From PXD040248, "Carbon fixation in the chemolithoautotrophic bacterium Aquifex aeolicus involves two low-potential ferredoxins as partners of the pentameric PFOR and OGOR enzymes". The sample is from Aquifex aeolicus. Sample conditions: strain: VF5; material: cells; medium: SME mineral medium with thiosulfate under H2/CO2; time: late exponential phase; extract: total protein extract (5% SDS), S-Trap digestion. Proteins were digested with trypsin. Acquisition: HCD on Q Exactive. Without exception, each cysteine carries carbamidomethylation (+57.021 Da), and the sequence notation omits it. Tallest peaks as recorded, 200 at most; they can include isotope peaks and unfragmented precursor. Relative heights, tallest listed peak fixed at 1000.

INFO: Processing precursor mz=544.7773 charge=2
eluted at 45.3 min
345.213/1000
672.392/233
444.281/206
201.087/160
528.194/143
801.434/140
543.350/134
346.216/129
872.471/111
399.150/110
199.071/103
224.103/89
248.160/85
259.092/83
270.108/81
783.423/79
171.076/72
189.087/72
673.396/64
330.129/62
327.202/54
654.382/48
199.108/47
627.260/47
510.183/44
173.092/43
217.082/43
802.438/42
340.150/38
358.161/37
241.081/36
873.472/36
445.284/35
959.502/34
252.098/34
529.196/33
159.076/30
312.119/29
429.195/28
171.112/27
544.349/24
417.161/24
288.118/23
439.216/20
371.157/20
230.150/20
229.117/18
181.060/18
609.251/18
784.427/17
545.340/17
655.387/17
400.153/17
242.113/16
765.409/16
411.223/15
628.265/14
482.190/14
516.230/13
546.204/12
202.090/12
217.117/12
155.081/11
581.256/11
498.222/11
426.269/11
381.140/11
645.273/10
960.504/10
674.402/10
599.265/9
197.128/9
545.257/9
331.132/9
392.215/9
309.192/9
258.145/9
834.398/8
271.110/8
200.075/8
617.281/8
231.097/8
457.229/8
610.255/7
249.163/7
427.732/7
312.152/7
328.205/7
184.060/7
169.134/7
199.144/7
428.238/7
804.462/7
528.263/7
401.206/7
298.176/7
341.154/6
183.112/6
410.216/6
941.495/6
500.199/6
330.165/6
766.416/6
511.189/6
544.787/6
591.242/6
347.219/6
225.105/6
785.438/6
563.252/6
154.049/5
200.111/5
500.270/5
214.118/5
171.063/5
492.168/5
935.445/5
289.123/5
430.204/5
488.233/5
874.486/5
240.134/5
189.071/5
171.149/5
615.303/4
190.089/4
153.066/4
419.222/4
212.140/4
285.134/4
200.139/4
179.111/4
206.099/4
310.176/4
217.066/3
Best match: ESAEEVVPTK (firm)
PTMs: none | Calculated monoisotopic mass: 1087.5397 Da | Precursor mass error: +0.3 ppm | Intensity explained: 81% | Taxon: Aquifex aeolicus | Neutral mass: 1087.540 Da | Order not shown by the fragments: E5-V6, T9-K10
Marked peaks:
159.076  internal-SA
169.134  internal-VP-CO
171.112  internal-PT-CO
171.149  internal-VV-CO
173.092  internal-AE-CO
189.087  a2
190.089  a2 13C
197.128  internal-VP
199.071  b2-H2O
199.108  internal-PT
199.144  internal-VV
200.075  b2-H2O 13C
200.111  internal-PT 13C
201.087  internal-AE
202.090  internal-AE 13C
217.082  b2
229.117  internal-EV
230.150  y2-H2O
231.097  internal-EE-CO
241.081  internal-EE-H2O
248.160  y2
249.163  y2 13C
259.092  internal-EE
270.108  b3-H2O
271.110  b3-H2O 13C
288.118  b3
289.123  b3 13C
298.176  internal-VPT
312.119  internal-AEE-H2O
327.202  y3-H2O
328.205  y3-H2O 13C
330.129  internal-AEE
331.132  internal-AEE 13C
340.150  internal-EEV-H2O
341.154  internal-EEV-H2O 13C
345.213  y3
346.216  y3 13C
347.219  y3 13C2
358.161  internal-EEV
392.215  y7-H2O^2
399.150  b4-H2O
400.153  b4-H2O 13C
417.161  b4
426.269  y4-H2O
427.732  y8-H2O^2
429.195  internal-AEEV
444.281  y4
445.284  y4 13C
457.229  internal-EEVV
528.194  b5-H2O
529.196  b5-H2O 13C
617.281  a6
627.260  b6-H2O
628.265  b6-H2O 13C
645.273  b6
654.382  y6-H2O
655.387  y6-H2O 13C
672.392  y6
673.396  y6 13C
674.402  y6 13C2
783.423  y7-H2O
784.427  y7-H2O 13C
801.434  y7
802.438  y7 13C
872.471  y8
873.472  y8 13C
941.495  y9-H2O
959.502  y9
960.504  y9 13C